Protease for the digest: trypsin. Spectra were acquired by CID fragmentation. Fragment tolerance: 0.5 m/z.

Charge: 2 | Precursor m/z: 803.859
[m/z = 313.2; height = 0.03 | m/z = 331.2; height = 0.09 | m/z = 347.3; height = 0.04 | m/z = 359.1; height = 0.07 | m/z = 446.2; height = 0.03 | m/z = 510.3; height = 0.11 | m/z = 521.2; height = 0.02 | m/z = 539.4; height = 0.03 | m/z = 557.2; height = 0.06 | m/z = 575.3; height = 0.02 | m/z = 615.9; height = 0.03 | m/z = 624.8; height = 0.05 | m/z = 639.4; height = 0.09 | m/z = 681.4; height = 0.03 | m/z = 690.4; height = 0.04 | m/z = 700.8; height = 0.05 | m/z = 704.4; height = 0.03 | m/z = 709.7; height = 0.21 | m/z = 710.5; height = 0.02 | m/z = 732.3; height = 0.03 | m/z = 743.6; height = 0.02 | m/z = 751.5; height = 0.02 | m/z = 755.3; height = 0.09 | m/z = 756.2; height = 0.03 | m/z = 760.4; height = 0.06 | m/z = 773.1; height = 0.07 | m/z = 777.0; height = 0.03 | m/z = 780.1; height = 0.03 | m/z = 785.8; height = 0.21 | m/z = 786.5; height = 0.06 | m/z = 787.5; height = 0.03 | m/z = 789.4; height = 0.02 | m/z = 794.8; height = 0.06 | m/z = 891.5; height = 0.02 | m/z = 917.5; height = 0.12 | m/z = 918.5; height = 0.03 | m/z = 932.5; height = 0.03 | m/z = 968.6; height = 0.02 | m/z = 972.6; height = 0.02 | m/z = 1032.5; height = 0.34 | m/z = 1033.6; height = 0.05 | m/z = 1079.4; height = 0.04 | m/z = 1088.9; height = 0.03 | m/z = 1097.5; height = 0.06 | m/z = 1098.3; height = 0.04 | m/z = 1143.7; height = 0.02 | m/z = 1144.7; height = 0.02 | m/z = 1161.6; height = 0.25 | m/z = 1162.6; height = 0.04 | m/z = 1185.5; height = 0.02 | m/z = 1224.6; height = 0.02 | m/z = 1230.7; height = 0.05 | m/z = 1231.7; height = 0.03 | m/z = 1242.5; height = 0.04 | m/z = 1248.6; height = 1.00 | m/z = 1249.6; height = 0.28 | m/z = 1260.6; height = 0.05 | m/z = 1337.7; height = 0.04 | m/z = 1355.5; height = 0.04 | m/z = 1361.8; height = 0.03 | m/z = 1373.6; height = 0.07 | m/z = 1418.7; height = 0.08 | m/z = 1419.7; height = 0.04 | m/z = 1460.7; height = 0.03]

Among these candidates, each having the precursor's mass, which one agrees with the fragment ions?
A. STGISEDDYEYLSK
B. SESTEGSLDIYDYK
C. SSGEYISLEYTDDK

A - STGISEDDYEYLSK. Series b and y, matched ions: 22 for A, 2 for B and 3 for C.

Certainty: high, 99%
Fragment matches: 331.2 = a4; 347.3 = y3; 446.2 = b5; 510.3 = y4; 557.2 = b6-H2O; 575.3 = b6; 624.8 = y10++; 639.4 = y5; 681.4 = y11++; 690.4 = b7; 709.7 = y12++; 760.4 = y13++; 917.5 = y7; 918.5 = y7 13C; 968.6 = b9; 1032.5 = y8; 1033.6 = y8 13C; 1097.5 = b10; 1098.3 = b10 13C; 1161.6 = y9; 1162.6 = y9 13C; 1242.5 = b11-H2O; 1248.6 = y10; 1249.6 = y10 13C; 1260.6 = b11; 1355.5 = b12-H2O; 1361.8 = y11; 1373.6 = b12; 1418.7 = y12; 1419.7 = y12 13C; 1460.7 = b13